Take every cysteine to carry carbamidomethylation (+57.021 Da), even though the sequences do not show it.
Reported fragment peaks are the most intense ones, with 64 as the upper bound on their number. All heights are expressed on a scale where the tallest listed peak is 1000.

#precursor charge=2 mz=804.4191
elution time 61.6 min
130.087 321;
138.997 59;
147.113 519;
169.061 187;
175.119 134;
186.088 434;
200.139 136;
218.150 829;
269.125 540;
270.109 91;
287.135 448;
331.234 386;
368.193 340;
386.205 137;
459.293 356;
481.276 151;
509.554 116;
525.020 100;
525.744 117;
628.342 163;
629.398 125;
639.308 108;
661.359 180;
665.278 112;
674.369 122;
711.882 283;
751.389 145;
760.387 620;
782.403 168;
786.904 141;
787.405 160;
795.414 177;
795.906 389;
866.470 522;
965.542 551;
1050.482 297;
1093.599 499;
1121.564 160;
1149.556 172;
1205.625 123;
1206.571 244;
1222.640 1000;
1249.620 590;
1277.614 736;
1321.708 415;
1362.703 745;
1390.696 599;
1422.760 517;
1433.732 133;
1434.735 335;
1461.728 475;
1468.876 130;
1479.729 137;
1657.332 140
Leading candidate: unidentified
Precursor neutral mass: 1606.824 Da

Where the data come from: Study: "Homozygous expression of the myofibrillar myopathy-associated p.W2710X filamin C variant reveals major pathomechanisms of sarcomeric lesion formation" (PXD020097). Species: Mus musculus. Recorded for this sample: material: soleus muscle fiber sarcoplasm, laser-microdissected; extract: tryptic digest. enzyme=trypsin. Measurements were performed with Q Exactive as the instrument.